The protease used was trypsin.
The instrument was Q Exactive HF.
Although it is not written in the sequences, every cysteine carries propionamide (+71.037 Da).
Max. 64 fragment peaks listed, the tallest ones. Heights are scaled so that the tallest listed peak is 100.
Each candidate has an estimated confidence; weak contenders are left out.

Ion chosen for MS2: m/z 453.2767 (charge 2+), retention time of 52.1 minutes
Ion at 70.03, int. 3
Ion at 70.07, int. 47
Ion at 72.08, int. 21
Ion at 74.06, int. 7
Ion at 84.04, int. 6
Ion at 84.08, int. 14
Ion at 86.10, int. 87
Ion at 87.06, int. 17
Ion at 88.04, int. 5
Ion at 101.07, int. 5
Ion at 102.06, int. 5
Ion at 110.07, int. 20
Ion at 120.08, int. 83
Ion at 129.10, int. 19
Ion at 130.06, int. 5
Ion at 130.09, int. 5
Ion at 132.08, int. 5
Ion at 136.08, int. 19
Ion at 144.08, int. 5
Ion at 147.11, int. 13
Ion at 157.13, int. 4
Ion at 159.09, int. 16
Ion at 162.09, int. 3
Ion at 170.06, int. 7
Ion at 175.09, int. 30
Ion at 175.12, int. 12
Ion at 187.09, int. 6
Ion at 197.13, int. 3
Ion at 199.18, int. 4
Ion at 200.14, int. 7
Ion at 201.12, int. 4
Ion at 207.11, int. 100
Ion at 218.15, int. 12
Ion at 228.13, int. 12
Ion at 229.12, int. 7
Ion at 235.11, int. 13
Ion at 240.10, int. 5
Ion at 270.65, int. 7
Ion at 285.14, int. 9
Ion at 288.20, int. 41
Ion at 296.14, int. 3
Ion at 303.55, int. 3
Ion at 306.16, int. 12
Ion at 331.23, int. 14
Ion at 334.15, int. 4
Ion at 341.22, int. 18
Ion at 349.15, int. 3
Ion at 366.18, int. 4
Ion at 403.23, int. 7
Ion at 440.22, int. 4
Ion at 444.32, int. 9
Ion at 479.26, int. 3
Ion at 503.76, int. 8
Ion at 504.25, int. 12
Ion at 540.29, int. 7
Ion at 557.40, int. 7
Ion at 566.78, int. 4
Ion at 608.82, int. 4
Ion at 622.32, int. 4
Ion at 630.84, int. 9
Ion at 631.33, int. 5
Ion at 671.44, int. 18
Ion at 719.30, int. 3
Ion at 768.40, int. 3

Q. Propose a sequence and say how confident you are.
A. SFNLIIAK
P(correct): 0.99
Could also be: -

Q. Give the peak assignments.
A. 84.08: immonium K-NH3 | 86.10: immonium L/I | 87.06: immonium N | 120.08: immonium F | 129.10: y1-H2O | 130.09: y1-NH3 | 147.11: y1 | 200.14: y2-H2O | 201.12: y2-NH3 | 207.11: a2 | 218.15: y2 | 228.13: int(NL) | 235.11: b2 | 331.23: y3 | 341.22: int(NLI) | 349.15: b3 | 444.32: y4 | 557.40: y5 | 671.44: y6

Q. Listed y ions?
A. y1, y2, y3, y4, y5 and y6.

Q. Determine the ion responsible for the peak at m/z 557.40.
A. At m/z 557.40 the ion is y5, which denotes the last 5 residues (LIIAK), charge 1+.

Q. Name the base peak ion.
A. m/z 207.11 represents a2, namely the first 2 residues (SF), charge 1+, minus CO.

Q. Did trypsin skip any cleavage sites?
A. No.